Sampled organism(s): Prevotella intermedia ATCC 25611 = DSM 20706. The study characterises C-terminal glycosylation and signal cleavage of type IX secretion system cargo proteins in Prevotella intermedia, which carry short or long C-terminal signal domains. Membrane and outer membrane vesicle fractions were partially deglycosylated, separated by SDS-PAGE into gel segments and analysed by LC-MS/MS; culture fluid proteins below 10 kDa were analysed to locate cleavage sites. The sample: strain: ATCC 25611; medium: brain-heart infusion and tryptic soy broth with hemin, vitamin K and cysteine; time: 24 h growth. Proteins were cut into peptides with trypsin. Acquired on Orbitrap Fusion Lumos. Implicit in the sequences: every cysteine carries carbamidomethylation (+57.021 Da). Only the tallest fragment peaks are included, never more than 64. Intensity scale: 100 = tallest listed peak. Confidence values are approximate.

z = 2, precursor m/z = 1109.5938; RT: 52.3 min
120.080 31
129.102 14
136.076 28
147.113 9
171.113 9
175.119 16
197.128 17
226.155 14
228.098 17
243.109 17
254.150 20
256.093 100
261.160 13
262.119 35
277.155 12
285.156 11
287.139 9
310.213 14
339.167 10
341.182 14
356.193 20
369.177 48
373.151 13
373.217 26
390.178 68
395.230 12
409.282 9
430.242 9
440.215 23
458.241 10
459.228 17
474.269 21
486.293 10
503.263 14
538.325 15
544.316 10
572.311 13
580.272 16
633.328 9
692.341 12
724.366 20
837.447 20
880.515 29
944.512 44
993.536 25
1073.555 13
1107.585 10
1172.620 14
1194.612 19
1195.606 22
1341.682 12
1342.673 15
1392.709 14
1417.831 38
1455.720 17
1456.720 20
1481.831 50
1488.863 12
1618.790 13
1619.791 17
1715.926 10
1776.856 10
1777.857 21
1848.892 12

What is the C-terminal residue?
That is lysine (K).

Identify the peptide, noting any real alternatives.
FNQIYAPVLVEPTIM[Oxidation]LPEK [99%]

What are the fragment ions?
390.178 = b3+; 1481.831 = y13+; 944.512 = y8+; 1417.831 = y13-CH4SO+; 262.119 = b2+; 120.080 = imm. F; 880.515 = y8-CH4SO+; 136.076 = imm. Y; 356.193 = internal-NQI; 459.228 = internal-PTIM[Oxidation]; 538.325 = internal-PVLVE; 1172.620 = y10+; 310.213 = internal-PVL; 129.102 = y1-H2O+; 503.263 = b4+; 373.151 = b3-NH3+; 572.311 = internal-PTIM[Oxidation]L; 1073.555 = y9+; 1488.863 = y14-CH4SO+; 1715.926 = y15+; 486.293 = y4+; 409.282 = internal-PVLV; 633.328 = y5+; 147.113 = y1+

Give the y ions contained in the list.
y1, y4, y5, y8, y9, y10, y13 and y15.